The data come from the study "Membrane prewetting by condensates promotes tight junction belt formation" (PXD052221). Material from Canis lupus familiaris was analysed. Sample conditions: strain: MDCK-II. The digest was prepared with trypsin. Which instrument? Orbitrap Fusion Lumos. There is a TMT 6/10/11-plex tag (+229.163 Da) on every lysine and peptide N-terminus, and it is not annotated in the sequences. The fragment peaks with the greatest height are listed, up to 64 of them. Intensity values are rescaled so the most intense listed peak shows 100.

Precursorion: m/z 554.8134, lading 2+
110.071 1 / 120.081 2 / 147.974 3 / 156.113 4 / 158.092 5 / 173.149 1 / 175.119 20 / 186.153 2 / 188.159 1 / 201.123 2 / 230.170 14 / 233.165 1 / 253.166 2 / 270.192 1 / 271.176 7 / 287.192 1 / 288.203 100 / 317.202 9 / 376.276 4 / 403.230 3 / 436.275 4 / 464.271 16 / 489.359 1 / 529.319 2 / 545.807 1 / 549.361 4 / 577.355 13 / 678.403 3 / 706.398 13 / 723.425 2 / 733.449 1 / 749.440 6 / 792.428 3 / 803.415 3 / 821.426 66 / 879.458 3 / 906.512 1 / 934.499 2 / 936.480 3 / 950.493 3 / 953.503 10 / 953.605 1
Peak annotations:
120.081 → imm(F)
158.092 → y1-NH3
175.119 → y1
230.170 → tag ion
270.192 → y2-H2O
271.176 → y2-NH3
288.203 → y2
317.202 → b1
403.230 → y3
436.275 → a2
464.271 → b2
545.807 → precursor-H2O^2+
549.361 → a3
577.355 → b3
678.403 → a4
706.398 → b4
792.428 → y6
803.415 → b5-H2O
821.426 → b5
Assignment: SFLEDLR - 99%
Modifications: only the fixed ones; Formula: C47[13C]4H82N11[15N]O15; Calculated monoisotopic mass: 1107.6127 Da; Explained intensity: 83%; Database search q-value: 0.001; Order not shown by the fragments: none